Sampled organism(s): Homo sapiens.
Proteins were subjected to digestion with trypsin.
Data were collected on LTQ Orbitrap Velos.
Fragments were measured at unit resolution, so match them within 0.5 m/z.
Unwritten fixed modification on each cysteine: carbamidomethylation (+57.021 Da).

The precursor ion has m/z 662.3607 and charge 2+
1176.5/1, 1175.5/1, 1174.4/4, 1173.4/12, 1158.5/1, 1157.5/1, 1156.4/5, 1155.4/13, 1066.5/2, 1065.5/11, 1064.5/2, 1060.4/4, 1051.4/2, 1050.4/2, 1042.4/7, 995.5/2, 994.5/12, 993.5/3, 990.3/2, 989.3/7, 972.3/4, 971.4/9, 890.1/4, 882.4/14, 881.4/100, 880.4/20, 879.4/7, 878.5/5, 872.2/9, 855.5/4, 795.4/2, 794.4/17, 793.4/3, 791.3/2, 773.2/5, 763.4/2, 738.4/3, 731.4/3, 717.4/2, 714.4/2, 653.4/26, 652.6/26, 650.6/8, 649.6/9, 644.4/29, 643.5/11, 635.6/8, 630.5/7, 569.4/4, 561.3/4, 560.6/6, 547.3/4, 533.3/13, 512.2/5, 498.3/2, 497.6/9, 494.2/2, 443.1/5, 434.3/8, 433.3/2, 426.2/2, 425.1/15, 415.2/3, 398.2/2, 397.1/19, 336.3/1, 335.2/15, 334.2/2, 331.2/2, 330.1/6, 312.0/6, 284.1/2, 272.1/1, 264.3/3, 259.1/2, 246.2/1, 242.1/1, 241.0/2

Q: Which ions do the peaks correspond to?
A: 241.0: b2-H2O, 264.3: y2, 312.0: b3-H2O, 330.1: b3, 335.2: y3, 415.2: a4, 425.1: b4-H2O, 426.2: b4-H2O 13C, 434.3: y4, 443.1: b4, 497.6: y9²⁺, 512.2: b5-H2O, 533.3: y5, 653.4: precursor-H2O²⁺, 773.2: b7-H2O, 791.3: b7, 794.4: y7, 795.4: y7 13C, 872.2: b8-H2O, 881.4: y8, 882.4: y8 13C, 971.4: b9-H2O, 989.3: b9, 990.3: b9 13C, 994.5: y9, 995.5: y9 13C, 1042.4: b10-H2O, 1060.4: b10, 1065.5: y10, 1066.5: y10 13C, 1155.4: b11-H2O, 1173.4: b11, 1174.4: b11 13C

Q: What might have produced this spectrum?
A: EEAISNM[Oxidation]VVALK[Label:2H(4)]
Est. probability: 99%
Also possible: n/a

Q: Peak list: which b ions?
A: b3, b4, b7, b9, b10 and b11.